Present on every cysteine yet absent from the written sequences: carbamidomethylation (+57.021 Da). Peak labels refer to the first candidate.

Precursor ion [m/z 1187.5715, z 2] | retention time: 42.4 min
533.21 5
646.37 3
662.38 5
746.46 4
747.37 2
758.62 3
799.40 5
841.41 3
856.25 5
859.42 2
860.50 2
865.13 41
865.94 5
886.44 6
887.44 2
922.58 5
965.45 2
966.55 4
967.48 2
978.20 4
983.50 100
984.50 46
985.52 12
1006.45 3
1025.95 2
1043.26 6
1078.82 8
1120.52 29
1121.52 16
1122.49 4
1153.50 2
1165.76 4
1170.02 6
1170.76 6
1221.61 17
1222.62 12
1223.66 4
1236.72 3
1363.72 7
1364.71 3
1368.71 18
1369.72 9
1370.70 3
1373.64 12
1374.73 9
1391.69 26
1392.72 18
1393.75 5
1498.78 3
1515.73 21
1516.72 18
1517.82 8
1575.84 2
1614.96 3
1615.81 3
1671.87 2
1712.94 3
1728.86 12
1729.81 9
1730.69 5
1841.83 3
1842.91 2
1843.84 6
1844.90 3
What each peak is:
533.21	y4
646.37	b6
662.38	y5
758.62	y12^2
799.40	y6
841.41	b9-H2O
859.42	b9
865.13	y15^2
886.44	y7
887.44	y7 isotope
922.58	y16^2
965.45	y8-H2O
966.55	y8-NH3
967.48	y8-NH3 isotope
983.50	y8
984.50	y8 isotope
1006.45	b10
1043.26	y18^2
1078.82	y19^2
1120.52	y9
1121.52	y9 isotope
1153.50	b11
1221.61	y10
1222.62	y10 isotope
1236.72	b12-H2O
1363.72	a13
1368.71	y11
1369.72	y11 isotope
1373.64	b13-H2O
1374.73	b13-H2O isotope
1391.69	b13
1392.72	b13 isotope
1498.78	y12-NH3
1515.73	y12
1516.72	y12 isotope
1575.84	b15
1671.87	y14
1712.94	b16
1728.86	y15
1729.81	y15 isotope
1841.83	b17
1842.91	b17 isotope
1843.84	y16
1844.90	y16 isotope
Best match: AFALQDGGVFFTHPSHEQVMR - 0.99
Modified residues: none; Bonds covered: 14 of 20; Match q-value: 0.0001; Measured neutral mass: 2373.128 Da; Order not fixed by the main ion series: A1-F2, L4-Q5, G8-V9, Q18-R21

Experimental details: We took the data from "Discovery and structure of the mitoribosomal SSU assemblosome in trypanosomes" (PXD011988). Sample source (organism): Trypanosoma brucei brucei TREU927. Conditions of this sample: strain: TREU927; material: affinity-purified mitoribosomal small subunit assembly intermediate. Enzyme: trypsin. MS/MS acquired on LTQ Orbitrap Elite. Fragment tolerance: 0.5 m/z.